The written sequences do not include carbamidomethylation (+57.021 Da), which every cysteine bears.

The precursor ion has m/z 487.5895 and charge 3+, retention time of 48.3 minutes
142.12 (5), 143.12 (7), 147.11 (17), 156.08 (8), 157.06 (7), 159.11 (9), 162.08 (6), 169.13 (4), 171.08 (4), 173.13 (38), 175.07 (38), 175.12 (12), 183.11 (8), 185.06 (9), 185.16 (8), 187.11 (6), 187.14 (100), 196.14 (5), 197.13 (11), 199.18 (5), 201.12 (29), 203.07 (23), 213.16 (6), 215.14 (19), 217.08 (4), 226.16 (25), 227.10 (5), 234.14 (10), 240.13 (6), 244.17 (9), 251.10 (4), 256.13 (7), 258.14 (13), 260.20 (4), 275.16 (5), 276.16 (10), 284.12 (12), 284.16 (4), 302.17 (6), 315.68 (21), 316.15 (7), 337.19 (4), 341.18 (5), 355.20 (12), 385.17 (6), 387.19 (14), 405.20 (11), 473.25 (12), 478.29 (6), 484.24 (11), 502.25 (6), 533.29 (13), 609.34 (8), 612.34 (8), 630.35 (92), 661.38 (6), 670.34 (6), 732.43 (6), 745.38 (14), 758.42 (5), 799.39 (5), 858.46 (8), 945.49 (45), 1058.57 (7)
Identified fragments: y1 (147.11), y2 (276.16), y3 (405.20), y4 (533.29), y5 (630.35), y5 2+ (315.68), y6 (745.38), y7 (858.46), y8 (945.49), y8 2+ (473.25), y9 (1058.57), b2 (203.07), y2-H2O (258.14), y3-H2O (387.19), y5-H2O (612.34), b2-H2O (185.06), b3-H2O (284.12), b4-H2O (385.17), a2 (175.07), internal SV-CO (159.11), internal VT-CO (173.13), internal VT-H2O (183.11), internal SV (187.11), internal TI-CO (187.14), internal TI-H2O (197.13), internal VT (201.12), internal TI (215.14), internal PK (226.16), internal TIS-H2O (284.16), internal TIS (302.17), internal SLD (316.15), internal PKE-H2O (337.19), internal DPK (341.18), internal PKE (355.20), internal PKEE (484.24)
Sequences that fit:
1) DSVTISLDPKEEK, probability 99%
Calculated mass: 1459.7406 Da | Precursor error: +4.1 ppm | Share of listed intensity explained: 79% | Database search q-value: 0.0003 | Protein match: protein-glutamine gamma-glutamyltransferase (TGM3, F6YMM5) | Location: 538-550 | Measured neutral mass: 1459.747 Da | Residues whose order the peaks leave open: D1-S2, V3-T4

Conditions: Origin (species): Equus caballus. The digest was prepared with trypsin. The method of fragmentation was HCD.